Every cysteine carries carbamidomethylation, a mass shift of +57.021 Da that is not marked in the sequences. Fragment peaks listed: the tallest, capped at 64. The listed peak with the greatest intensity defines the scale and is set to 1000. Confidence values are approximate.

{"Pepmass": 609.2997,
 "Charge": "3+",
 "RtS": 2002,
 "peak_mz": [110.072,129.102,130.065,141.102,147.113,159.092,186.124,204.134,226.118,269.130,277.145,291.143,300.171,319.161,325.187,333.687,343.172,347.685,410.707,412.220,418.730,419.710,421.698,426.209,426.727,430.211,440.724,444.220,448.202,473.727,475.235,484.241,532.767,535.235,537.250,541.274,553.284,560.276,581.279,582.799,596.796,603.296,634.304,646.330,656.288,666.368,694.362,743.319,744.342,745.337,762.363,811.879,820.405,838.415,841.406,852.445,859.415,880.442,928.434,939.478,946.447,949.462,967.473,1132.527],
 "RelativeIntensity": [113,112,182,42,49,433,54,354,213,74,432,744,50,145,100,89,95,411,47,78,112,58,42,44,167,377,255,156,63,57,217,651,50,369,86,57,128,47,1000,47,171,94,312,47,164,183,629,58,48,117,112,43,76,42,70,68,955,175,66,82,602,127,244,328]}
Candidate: RGETHLWSPQVSEDGK
Confidence in the match: 99%
Modifications: none
Molecular formula: C78H120N24O27
Error: +1.0 ppm
Protein match: PDZ and LIM domain protein 3 (PDLIM3, Q53GG5)
Residues: 82-97
Protein's organism: Homo sapiens
Neutral mass: 1824.877 Da
Marked peaks:
* 110.072 = immonium H
* 129.102 = y1-H2O
* 147.113 = y1
* 159.092 = immonium W
* 186.124 = y2-H2O
* 204.134 = y2
* 226.118 = int(PQ)
* 291.143 = b5^2
* 300.171 = int(LW)
* 319.161 = y3
* 325.187 = int(PQV)
* 343.172 = b3
* 347.685 = b6^2
* 412.220 = int(SPQV)
* 421.698 = y8-NH3^2
* 426.209 = b4-H2O
* 430.211 = y8^2
* 440.724 = b7^2
* 444.220 = b4
* 448.202 = y4
* 473.727 = y9^2
* 475.235 = b8-H2O^2
* 484.241 = b8^2
* 532.767 = b9^2
* 535.235 = y5
* 553.284 = a5
* 581.279 = b5
* 596.796 = b10^2
* 603.296 = parent-H2O^3
* 634.304 = y6
* 646.330 = b11^2
* 656.288 = int(PQVSED)
* 666.368 = a6
* 694.362 = b6
* 745.337 = y7-NH3
* 762.363 = y7
* 811.879 = b14^2
* 841.406 = y8-H2O
* 852.445 = a7
* 859.415 = y8
* 880.442 = b7
* 928.434 = y9-H2O
* 939.478 = a8
* 946.447 = y9
* 949.462 = b8-H2O
* 967.473 = b8
* 1132.527 = y10

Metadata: The origin of the sample is Homo sapiens. Fragmentation mode: HCD.